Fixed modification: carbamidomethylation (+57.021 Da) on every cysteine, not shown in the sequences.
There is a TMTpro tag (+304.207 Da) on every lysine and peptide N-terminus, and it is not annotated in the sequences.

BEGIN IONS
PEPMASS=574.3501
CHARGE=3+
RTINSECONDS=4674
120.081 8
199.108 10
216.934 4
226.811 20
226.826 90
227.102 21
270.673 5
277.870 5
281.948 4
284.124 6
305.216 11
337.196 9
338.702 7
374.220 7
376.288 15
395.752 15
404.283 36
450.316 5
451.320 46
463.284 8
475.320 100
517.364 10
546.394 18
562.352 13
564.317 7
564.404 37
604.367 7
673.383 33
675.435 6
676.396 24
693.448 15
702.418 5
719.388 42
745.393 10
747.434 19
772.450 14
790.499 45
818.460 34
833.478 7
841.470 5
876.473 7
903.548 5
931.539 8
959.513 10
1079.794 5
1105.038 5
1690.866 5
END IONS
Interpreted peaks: y1 at 451.320; y2 at 564.404; y3 at 693.448; y4 at 790.499; y4^2+ at 395.752; b1 at 404.283; b2 at 475.320; b3 at 604.367; b4 at 719.388; b5 at 818.460; b6 at 931.539; y2-H2O at 546.394; y3-H2O at 675.435; a1 at 376.288; a6 at 903.548; int PE-CO at 199.108; int PE at 227.102; whole tag at 305.216
Hits: {"VAES(+27.99)VIPEIK": "90%"}
Modified residues: formylation on S4
Precursor mass error: +1.0 ppm

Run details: The digesting enzyme was trypsin. Instrument = Orbitrap Fusion Lumos.